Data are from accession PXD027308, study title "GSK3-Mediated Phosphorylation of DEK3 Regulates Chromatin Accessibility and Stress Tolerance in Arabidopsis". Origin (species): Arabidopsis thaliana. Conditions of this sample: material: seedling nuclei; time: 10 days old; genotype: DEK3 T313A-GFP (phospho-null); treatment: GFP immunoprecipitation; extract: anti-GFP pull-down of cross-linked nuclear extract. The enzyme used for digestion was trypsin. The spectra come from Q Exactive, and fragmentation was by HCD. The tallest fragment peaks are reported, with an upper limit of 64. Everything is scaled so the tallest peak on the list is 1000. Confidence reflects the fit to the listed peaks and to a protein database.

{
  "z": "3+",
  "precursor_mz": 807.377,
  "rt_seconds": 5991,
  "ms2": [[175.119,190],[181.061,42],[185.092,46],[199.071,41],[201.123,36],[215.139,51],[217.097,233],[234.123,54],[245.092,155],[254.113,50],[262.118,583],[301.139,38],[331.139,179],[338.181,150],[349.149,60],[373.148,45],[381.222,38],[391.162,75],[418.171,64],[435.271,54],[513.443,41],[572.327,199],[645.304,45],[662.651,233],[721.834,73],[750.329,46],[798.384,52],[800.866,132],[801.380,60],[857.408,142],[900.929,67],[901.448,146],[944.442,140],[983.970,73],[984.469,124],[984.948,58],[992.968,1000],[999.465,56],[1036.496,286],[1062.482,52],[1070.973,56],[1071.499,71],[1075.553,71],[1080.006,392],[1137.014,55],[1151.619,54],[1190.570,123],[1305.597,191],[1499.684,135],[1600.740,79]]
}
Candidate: FNSSPSSLTGHDDSSSEIHIFR
Probability: 99%
Could also be: none
Modifications: none | Monoisotopic mass: 2419.1040 Da | Explained intensity: 76% | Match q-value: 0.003 | Species: Arabidopsis thaliana
Peaks accounted for: y1 175.119; int. SP 185.092; int. SL 201.123; int. LT 215.139; a2 234.123; b2-NH3 245.092; b2 262.118; b3-H2O 331.139; b3 349.149; b4-H2O 418.171; y3 435.271; y4 572.327; y12 2+ 721.834; y14 2+ 800.866; p-H2O 3+ 801.380; y15 2+ 857.408; y16 2+ 900.929; y17 2+ 944.442; y18-H2O 2+ 983.970; y18-NH3 2+ 984.469; y18 2+ 992.968; y19 2+ 1036.496; y20-NH3 2+ 1071.499; y9 1075.553; y20 2+ 1080.006; y21 2+ 1137.014; y10 1190.570; y11 1305.597; y13 1499.684; y14 1600.740